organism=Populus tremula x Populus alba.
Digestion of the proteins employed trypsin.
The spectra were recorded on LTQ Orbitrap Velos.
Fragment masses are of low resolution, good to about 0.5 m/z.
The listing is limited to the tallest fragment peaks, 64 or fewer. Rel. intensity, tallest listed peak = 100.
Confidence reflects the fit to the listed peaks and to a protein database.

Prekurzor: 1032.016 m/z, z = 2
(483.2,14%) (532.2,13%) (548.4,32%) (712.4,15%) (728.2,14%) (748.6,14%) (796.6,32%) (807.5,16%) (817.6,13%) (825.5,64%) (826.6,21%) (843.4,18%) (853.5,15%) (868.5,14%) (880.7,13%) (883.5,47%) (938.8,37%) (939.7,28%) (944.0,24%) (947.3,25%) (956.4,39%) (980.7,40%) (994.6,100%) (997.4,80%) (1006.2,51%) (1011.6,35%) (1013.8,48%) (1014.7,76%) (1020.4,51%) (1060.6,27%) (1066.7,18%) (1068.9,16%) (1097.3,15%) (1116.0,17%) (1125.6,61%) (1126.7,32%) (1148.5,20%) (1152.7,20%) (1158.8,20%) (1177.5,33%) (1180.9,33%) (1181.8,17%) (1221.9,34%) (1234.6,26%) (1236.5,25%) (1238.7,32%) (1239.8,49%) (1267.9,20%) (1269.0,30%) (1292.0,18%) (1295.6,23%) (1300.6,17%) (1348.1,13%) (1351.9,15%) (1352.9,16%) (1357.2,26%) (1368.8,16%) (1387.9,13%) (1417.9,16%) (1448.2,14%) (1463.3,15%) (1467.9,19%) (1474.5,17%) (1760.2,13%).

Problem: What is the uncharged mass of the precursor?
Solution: First m/z − 1.00728, then × 2: 2062.017 Da.

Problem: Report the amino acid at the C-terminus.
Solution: Arginine, symbol R.

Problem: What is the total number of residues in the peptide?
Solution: Residues: 18.

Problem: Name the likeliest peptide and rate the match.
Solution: ALDILADILQNSTFDEER - 99%

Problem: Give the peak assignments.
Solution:
y4: 548.4
b7: 712.4
y6: 796.6
b8-H2O: 807.5
b8: 825.5
b8 isotope: 826.6
y7: 883.5
b9: 938.8
b9 isotope: 939.7
b10: 1066.7
y9: 1125.6
y9 isotope: 1126.7
b11: 1180.9
b11 isotope: 1181.8
y10: 1238.7
b12: 1267.9
y11 or b13-NH3: 1351.9
b13: 1368.8